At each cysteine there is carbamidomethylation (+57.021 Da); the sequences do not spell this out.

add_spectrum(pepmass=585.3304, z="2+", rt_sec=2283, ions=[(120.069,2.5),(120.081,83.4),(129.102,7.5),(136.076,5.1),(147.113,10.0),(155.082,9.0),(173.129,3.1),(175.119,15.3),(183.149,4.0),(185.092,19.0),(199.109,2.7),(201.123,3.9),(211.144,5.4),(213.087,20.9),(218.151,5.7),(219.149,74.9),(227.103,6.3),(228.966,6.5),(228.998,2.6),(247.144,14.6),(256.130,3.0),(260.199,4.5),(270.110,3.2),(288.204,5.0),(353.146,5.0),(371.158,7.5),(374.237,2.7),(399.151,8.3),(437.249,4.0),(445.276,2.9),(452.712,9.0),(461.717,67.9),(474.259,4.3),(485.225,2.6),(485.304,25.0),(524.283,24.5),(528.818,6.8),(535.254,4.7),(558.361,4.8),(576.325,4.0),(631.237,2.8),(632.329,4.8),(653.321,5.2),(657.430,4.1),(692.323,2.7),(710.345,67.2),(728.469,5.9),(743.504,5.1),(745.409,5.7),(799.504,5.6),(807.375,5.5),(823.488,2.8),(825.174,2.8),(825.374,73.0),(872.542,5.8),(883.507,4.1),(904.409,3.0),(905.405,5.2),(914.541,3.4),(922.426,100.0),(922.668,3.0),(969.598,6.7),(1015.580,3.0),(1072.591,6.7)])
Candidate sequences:
1. PGTDAAVLAGVAK 90%
Modifications: none
Molecular formula: C51H88N14O17
Precursor error: +0.9 ppm
Cleavages seen: 11 of 12
Precursor neutral mass: 1168.646 Da
Matched peaks:
129.102	y1-H2O
147.113	y1
155.082	b2
201.123	y2-NH3
218.151	y2
256.130	b3
353.146	b4-H2O
371.158	b4
374.237	y4
445.276	y5
558.361	y6
576.325	prec-H2O++
657.430	y7
728.469	y8
799.504	y9
914.541	y10
1015.580	y11
1072.591	y12

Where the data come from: Conditions of this sample: organism: Metallosphaera javensis; material: whole cells; treatment: none (host monoculture). The protein sample was treated with trypsin for digestion. The peptide ions were fragmented by HCD; the mass spectrometer was Orbitrap Exploris 480.